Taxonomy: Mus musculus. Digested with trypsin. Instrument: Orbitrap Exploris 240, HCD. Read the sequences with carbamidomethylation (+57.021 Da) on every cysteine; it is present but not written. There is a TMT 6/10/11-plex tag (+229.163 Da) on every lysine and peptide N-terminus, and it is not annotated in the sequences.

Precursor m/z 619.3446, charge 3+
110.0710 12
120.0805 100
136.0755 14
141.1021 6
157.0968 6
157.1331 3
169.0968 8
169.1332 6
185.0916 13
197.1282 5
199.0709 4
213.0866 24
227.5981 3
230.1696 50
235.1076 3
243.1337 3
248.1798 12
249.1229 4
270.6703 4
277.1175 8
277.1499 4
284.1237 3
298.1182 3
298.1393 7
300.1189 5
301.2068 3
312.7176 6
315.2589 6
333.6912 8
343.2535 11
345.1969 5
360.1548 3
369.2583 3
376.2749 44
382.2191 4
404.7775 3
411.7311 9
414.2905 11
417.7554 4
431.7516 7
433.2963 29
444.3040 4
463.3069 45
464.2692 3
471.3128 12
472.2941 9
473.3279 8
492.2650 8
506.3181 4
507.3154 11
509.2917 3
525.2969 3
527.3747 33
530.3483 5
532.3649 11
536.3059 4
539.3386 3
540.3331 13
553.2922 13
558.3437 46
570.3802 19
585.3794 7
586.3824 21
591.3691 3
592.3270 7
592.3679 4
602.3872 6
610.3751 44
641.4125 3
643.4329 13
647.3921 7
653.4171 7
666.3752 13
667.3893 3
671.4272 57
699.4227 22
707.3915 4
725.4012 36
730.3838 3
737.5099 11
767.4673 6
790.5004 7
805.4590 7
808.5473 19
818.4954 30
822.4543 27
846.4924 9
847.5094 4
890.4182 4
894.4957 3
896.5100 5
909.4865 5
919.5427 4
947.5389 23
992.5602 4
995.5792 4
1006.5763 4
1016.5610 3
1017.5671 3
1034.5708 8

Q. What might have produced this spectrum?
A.
  LQSLFESPDFSK (firm, 99%)

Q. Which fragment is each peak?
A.
y1: 376.2749
y2: 463.3069
y3: 610.3751
y4: 725.4012
y5: 822.4543
y5++: 411.7311
y6: 909.4865
b1: 343.2535
b2: 471.3128
b3: 558.3437
b4: 671.4272
b5: 818.4954
b6: 947.5389
b7: 1034.5708
y3-H2O: 592.3679
y4-H2O: 707.3915
b3-H2O: 540.3331
b4-H2O: 653.4171
b7-H2O: 1016.5610
a1: 315.2589
a3: 530.3483
a4: 643.4329
a5: 790.5004
a6: 919.5427
a7: 1006.5763
internal SP-CO: 157.0968
internal SP: 185.0916
internal PD: 213.0866
internal FS: 235.1076
internal FE-CO: 249.1229
internal FE: 277.1175
internal SPD: 300.1189
internal PDF: 360.1548
immonium F: 120.0805
intact tag: 230.1696
b7-H2O isotope: 1017.5671
Apparently also in the isolation window: IEINFPAEYPFKPPK, charge 4, m/z 620.12; its peaks: b2 472.2941, y2 473.3279, y3 570.3802, b3 585.3794, b4 699.4227, b5 846.4924